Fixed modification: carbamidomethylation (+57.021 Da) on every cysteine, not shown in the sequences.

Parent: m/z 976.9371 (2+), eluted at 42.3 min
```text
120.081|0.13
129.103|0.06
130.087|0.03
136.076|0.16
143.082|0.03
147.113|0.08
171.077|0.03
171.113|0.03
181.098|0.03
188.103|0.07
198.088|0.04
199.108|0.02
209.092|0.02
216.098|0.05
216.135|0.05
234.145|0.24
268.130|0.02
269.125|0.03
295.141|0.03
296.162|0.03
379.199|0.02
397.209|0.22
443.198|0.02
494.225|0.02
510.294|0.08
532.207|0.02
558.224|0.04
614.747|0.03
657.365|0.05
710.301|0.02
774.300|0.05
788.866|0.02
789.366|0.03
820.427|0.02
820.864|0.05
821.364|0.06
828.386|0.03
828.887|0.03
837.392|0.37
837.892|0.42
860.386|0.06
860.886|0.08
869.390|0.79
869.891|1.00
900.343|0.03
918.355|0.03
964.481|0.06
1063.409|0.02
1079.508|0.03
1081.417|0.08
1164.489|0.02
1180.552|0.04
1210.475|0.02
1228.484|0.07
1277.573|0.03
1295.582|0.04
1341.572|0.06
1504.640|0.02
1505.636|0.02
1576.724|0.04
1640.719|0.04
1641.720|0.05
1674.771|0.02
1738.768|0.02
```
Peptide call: NTPPTM[+15.9949]DTDGSYFLYSK
Estimated probability: 99%
Also possible: -
PTMs: oxidation on M6; Molecular formula: C86H125N19O31S; Error: +4.4 ppm; Explained intensity: 86%; Precursor neutral mass: 1951.860 Da
Fragment ions: Imm-F at 120.081; y1-H2O at 129.103; y1-NH3 at 130.087; Imm-Y at 136.076; y1 at 147.113; internal TP-CO at 171.113; internal TP-H2O at 181.098; a2 at 188.103; b2-H2O at 198.088; internal TP at 199.108; b2 at 216.098; y2-H2O at 216.135; y2 at 234.145; b3-H2O at 295.141; internal TPP at 296.162; y3-H2O at 379.199; y3 at 397.209; internal PPTM[+15.9949] at 443.198; b5-NH3 at 494.225; y4 at 510.294; internal PPTM[+15.9949]D at 558.224; y5 at 657.365; y14-CH4SO²⁺ at 788.866; y14-CH4SO²⁺ 13C at 789.366; y6 at 820.427; y14²⁺ at 820.864; y14²⁺ 13C at 821.364; y15-CH4SO²⁺ at 837.392; y15-CH4SO²⁺ 13C at 837.892; y15-H2O²⁺ at 860.386; y15-H2O²⁺ 13C at 860.886; y15²⁺ at 869.390; y15²⁺ 13C at 869.891; y8 at 964.481; y9 at 1079.508; y10 at 1180.552; y11-H2O at 1277.573; y11 at 1295.582; y14-CH4SO at 1576.724; y14 at 1640.719; y14 13C at 1641.720

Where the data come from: The sample was taken from Homo sapiens. For digestion, trypsin was used. Acquisition: HCD on Q Exactive.